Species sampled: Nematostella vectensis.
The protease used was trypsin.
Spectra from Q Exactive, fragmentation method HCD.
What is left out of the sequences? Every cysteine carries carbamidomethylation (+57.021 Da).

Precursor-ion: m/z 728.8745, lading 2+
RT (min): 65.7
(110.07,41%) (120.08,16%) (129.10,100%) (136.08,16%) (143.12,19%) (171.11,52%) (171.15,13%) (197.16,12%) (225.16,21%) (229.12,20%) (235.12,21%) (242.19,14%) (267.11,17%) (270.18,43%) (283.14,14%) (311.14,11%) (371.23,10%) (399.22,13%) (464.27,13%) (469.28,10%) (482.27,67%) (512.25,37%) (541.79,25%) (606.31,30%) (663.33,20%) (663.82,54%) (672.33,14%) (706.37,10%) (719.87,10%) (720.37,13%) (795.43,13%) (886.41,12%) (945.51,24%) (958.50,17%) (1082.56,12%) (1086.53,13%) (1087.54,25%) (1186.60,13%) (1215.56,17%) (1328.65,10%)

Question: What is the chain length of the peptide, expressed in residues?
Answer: Residues: 12.

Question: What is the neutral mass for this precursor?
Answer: The neutral mass is 1455.734 Da, from (m/z − 1.00728) × 2.

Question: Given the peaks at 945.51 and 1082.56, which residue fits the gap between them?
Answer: The residue matching the gap of 137.05 is histidine (H), residue mass 137.06.

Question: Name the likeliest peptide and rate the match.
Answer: {"KLESLCTIHENI": "99%"}

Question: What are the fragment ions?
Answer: 512.25 -> y4, 886.41 -> y7 +CTI, 1086.53 -> y9 +SL, 1215.56 -> y10 +E, 1328.65 -> y11 +L, 242.19 -> b2 +KL, 371.23 -> b3 +E, 945.51 -> b8, 1082.56 -> b9 +H, 541.79 -> b9++, 606.31 -> b10++ +E, 663.33 -> b11++ +N, 229.12 -> y2-NH3, 225.16 -> b2-NH3, 719.87 -> precursor-H2O++, 720.37 -> precursor-NH3++, 110.07 -> immonium H

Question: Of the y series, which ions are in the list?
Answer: y4, y7, y9, y10 and y11.

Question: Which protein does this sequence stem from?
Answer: Coatomer subunit alpha (NEMVEDRAFT_v1g187173, A7S9A4), residues 520 to 531.

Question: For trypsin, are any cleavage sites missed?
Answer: 1, C-terminal to K1.

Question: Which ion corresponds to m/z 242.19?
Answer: mz=242.19; ion=b2; description=the first 2 residues (KL), charge 1+